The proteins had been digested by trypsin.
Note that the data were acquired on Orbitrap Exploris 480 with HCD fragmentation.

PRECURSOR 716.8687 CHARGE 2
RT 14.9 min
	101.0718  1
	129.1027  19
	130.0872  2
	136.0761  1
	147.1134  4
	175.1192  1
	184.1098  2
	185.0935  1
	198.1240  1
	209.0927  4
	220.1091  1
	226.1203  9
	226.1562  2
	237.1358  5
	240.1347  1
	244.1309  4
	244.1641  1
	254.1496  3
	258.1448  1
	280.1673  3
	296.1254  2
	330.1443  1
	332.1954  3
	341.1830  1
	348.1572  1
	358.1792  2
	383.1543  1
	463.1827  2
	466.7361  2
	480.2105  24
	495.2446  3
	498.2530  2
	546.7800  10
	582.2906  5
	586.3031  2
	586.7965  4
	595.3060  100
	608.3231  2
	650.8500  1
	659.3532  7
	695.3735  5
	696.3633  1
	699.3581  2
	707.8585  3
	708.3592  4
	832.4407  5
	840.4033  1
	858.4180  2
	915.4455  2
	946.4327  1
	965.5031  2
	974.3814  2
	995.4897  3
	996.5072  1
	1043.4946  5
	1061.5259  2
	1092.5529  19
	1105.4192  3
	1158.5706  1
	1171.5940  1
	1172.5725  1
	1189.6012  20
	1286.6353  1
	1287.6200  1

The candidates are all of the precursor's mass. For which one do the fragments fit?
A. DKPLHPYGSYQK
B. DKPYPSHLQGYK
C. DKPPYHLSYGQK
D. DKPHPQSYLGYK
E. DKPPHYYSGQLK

Selected: C, DKPPYHLSYGQK. Matched fragment ions of the b and y series: 13 for A, 10 for B, 16 for C, 9 for D and 12 for E.

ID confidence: 99%
Assignments: 147.1134 (y1), 332.1954 (y3), 582.2906 (y5), 695.3735 (y6), 832.4407 (y7), 995.4897 (y8), 498.2530 (y8^2+), 1092.5529 (y9), 546.7800 (y9^2+), 1189.6012 (y10), 595.3060 (y10^2+), 659.3532 (y11^2+), 244.1309 (b2), 341.1830 (b3), 1158.5706 (b10), 1286.6353 (b11), 129.1027 (y1-H2O), 130.0872 (y1-NH3), 258.1448 (y2-NH3), 1171.5940 (y10-H2O), 1172.5725 (y10-NH3), 586.3031 (y10-H2O^2+), 586.7965 (y10-NH3^2+), 226.1203 (b2-H2O), 707.8585 (prec-H2O^2+), 708.3592 (prec-NH3^2+), 226.1562 (int. KP), 358.1792 (int. PPY), 608.3231 (int. PPYHL), 101.0718 (Q immonium), 136.0761 (Y immonium)